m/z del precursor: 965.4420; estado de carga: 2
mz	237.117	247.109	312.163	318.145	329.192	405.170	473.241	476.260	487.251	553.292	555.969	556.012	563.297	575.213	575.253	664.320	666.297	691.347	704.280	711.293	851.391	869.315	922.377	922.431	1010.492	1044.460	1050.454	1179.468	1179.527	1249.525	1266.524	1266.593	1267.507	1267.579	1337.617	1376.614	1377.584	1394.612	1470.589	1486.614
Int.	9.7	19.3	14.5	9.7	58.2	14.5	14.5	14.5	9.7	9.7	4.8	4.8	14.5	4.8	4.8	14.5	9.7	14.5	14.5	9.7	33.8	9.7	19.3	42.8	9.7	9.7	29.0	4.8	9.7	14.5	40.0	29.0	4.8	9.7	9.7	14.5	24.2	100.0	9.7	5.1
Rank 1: YTASLQSEQAC[Carbamidomethyl]QSFPGR
Estimated probability: 0.99
Also possible: none
Modified residues: carbamidomethylation on C11; Error: +0.4 ppm; Observed mass: 1928.869 Da
Assigned peaks:
- 1394.612: y12
- 329.192: y3
- 922.431: y8
- 851.391: y7
- 1377.584: y12-NH3
- 247.109: b2-H2O
- 312.163: y3-NH3
- 405.170: b4-H2O
- 476.260: y4
- 563.297: y5
- 664.320: b6
- 691.347: y6
- 1249.525: y11-NH3
- 1376.614: y12-H2O
- 318.145: b3-H2O
- 1179.527: y10

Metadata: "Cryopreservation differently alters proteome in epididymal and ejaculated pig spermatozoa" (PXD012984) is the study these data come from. Organism: Sus scrofa domesticus. Recorded for this sample: material: spermatozoa. Protein cleavage by trypsin. Mass spectrometer: TripleTOF 5600.